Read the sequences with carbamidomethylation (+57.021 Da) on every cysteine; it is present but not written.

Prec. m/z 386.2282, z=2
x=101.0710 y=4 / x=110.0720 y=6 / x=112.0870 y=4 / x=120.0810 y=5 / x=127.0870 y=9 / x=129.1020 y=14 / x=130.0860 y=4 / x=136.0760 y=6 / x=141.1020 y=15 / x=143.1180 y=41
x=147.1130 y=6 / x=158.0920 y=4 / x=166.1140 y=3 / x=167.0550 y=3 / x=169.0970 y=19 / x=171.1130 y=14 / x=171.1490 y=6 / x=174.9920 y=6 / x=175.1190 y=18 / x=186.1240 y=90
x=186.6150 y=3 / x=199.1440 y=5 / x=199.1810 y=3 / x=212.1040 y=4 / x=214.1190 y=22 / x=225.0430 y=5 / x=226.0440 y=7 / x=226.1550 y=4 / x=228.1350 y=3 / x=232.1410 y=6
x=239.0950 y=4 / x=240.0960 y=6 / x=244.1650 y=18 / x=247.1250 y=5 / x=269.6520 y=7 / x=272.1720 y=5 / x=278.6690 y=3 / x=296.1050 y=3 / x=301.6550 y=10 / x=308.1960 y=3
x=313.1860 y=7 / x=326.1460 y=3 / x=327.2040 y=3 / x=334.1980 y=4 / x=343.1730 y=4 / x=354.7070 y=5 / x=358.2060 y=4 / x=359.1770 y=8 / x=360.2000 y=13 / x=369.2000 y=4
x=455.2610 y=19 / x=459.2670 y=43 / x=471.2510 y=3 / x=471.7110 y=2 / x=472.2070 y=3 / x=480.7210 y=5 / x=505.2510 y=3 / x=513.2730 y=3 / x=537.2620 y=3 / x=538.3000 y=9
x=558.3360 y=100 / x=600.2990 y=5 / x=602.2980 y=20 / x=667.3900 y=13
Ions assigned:
175.1190 → y1 +R
232.1410 → y2 +G
360.2000 → y3 +Q
459.2670 → y4 +V
558.3360 → y5 +V
214.1190 → b2 +NV
313.1860 → b3 +V
158.0920 → y1-NH3
343.1730 → y3-NH3
186.1240 → a2
171.1490 → internal-VV-CO
199.1440 → internal-VV
228.1350 → internal-VQ
327.2040 → internal-VVQ
101.0710 → imm(Q)
112.0870 → imm(R-NH3)
Rank 1: NVVVQGR
Confidence: near certain, 98%
Monoisotopic mass: 770.4399 Da; Precursor error: +2.5 ppm; Matched intensity: 48%; Backbone bonds with an ion: 5 of 6; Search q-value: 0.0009; Protein match: ATP-dependent zinc metalloprotease FtsH (ftsH, A0AAW9CV88); Measured neutral mass: 770.442 Da; Order not fixed by the main ion series: N1-V2

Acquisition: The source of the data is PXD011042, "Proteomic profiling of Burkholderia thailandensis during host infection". The study's record names Homo sapiens and Burkholderia thailandensis. Digestion protease: trypsin. The measurements were made on Q Exactive.